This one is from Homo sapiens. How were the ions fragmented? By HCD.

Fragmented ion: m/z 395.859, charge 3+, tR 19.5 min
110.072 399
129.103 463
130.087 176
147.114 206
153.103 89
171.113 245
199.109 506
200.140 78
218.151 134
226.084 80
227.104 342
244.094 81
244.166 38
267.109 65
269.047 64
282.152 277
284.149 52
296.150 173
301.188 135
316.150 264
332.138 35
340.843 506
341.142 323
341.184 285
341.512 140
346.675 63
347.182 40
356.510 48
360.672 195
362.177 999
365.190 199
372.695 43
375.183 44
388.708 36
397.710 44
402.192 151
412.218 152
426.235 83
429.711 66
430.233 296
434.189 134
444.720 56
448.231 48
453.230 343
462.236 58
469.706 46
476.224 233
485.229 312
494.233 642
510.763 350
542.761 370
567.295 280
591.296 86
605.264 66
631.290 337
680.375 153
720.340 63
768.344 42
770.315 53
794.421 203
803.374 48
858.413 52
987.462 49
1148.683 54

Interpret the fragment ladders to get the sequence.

The precursor at m/z 395.859 with charge 3+ has a neutral mass of 1184.555 Da.

y ladder, starting at 19.018 for water plus a proton, read from the C-terminus:
y1 147.114: +128.096 = K
y2 218.151: +71.037 = A
y3 365.190: +147.039 = M(+15.99)
y4 494.233: +129.043 = E
y5 631.290: +137.057 = H
y7 858.413: +227.123 = a gap, perhaps A + R, or L/I + N, or Q + V
y8 987.462: +129.049 = E
From: last y ion; to: whole peptide (MH+); difference: 198.10 = a gap, perhaps P + T

These singly charged ions give only part of the sequence: {198.10}E{227.123}HEM[Oxidation]AK.

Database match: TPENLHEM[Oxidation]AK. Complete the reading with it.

198.10 = TP (calculated 198.100)
227.123 = NL (calculated 227.127)
Whole peptide: calculated 1184.550 Da, measured 1184.555.

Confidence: 99%
Fragment matches: 147.114 (y1) | 218.151 (y2) | 365.190 (y3) | 494.233 (y4) | 631.290 (y5) | 316.150 (y5(2+)) | 372.695 (y6(2+)) | 858.413 (y7) | 429.711 (y7(2+)) | 987.462 (y8) | 542.761 (y9(2+)) | 362.177 (y9(3+)) | 199.109 (b2) | 346.675 (b6(2+)) | 129.103 (y1-18) | 130.087 (y1-17) | 200.140 (y2-18) | 301.188 (y3-64) | 430.233 (y4-64) | 476.224 (y4-18) | 567.295 (y5-64) | 284.149 (y5-64(2+)) | 680.375 (y6-64) | 794.421 (y7-64) | 485.229 (y8-18(2+)) | 510.763 (y9-64(2+)) | 803.374 (b7-18) | 402.192 (b7-18(2+)) | 171.113 (a2) | 591.296 (int PENLH) | 720.340 (int PENLHE) | 110.072 (Imm-H)